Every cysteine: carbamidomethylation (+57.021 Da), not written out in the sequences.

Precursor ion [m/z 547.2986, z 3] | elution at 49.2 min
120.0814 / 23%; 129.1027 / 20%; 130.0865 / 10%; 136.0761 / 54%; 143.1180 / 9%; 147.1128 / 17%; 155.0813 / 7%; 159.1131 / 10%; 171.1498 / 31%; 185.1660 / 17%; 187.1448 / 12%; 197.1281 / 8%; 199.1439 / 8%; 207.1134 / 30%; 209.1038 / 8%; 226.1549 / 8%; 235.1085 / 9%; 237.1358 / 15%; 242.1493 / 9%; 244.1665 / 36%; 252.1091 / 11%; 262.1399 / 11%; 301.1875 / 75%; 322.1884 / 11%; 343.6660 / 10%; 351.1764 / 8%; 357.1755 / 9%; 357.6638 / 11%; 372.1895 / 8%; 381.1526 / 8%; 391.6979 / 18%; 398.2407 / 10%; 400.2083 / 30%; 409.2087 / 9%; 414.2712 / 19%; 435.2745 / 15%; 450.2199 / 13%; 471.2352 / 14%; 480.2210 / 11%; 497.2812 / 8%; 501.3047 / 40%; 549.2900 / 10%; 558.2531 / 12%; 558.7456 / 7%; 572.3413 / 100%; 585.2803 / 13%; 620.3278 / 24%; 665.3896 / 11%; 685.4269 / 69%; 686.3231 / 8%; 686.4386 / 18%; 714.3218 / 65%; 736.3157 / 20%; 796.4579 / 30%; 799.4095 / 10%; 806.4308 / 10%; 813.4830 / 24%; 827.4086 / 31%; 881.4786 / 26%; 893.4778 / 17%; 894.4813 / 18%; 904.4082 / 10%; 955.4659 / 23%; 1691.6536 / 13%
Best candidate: AYVHNELQIASIGPK (99%)
Mods: none; Formula: C74H118N20O22; Theoretical neutral mass: 1638.8730 Da; Intensity explained: 64%; Order not fixed by the main ion series: A1-Y2, V3-H4
Identified fragments:
129.1027 y1-H2O
130.0865 y1-NH3
136.0761 imm Y
147.1128 y1
155.0813 internal GP
207.1134 a2
226.1549 y2-H2O
235.1085 b2
237.1358 internal VH
242.1493 y5-H2O++
244.1665 y2
252.1091 internal HN
301.1875 y3
351.1764 internal VHN
357.1755 internal NEL
357.6638 b6++
381.1526 internal HNE
398.2407 y8-H2O++
414.2712 y4
471.2352 b4
480.2210 internal VHNE
501.3047 y5
572.3413 y6
585.2803 b5
685.4269 y7
686.3231 a6
714.3218 b6
796.4579 y8-NH3
799.4095 a7
813.4830 y8
827.4086 b7
955.4659 b8

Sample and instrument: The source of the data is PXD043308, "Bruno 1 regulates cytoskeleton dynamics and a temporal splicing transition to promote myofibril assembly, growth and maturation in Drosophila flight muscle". The origin of the sample is Drosophila melanogaster. Sample details: material: flight muscle. Protease used: trypsin. Setup: Q Exactive HF, HCD.